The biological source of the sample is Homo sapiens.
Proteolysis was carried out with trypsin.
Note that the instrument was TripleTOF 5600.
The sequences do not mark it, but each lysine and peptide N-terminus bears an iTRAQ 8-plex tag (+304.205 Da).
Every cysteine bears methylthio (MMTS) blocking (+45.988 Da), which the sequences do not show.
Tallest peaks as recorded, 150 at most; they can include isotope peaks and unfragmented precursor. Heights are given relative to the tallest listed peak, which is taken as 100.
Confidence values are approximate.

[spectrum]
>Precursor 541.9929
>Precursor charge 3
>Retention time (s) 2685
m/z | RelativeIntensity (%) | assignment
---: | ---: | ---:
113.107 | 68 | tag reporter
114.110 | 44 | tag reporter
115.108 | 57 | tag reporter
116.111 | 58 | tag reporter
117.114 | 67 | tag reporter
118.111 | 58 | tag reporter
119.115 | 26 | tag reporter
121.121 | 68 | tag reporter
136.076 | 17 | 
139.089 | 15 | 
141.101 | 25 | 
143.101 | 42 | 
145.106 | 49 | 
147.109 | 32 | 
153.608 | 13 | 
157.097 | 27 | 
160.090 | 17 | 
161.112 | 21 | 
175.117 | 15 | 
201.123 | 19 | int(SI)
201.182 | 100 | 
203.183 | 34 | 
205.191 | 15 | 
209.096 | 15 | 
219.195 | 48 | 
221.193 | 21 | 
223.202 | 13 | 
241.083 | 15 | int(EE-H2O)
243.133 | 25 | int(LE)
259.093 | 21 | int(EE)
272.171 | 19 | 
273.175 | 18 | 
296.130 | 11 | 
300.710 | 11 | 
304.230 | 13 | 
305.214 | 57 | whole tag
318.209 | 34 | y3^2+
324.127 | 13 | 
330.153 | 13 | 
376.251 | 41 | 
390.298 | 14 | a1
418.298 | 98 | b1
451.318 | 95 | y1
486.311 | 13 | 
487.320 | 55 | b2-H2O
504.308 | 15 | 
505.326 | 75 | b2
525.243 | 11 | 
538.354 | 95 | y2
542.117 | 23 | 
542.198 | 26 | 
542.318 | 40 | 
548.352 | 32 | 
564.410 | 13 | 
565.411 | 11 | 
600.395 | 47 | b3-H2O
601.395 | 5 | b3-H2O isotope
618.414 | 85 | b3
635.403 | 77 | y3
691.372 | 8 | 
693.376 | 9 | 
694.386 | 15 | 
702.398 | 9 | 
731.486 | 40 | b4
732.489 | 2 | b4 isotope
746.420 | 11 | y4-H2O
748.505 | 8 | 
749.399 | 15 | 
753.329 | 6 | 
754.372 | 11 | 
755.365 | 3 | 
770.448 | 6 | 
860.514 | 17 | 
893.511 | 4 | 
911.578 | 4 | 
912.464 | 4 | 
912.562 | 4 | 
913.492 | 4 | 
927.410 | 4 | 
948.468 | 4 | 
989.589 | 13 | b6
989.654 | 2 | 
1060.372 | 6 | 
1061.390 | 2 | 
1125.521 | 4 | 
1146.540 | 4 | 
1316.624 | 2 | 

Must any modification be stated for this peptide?
No, there is none to report.

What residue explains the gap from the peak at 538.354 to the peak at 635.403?
The match is proline (P): gap 97.049, residue mass 97.053.

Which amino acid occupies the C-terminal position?
That is lysine (K).

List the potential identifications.
ISILEEPSK
P(correct): 90%

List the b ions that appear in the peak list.
b1, b2, b3, b4 and b6.

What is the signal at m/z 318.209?
m/z 318.209 is identified as y3^2+, representing the last 3 residues (PSK), charge 2+.

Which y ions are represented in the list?
y1, y2 and y3.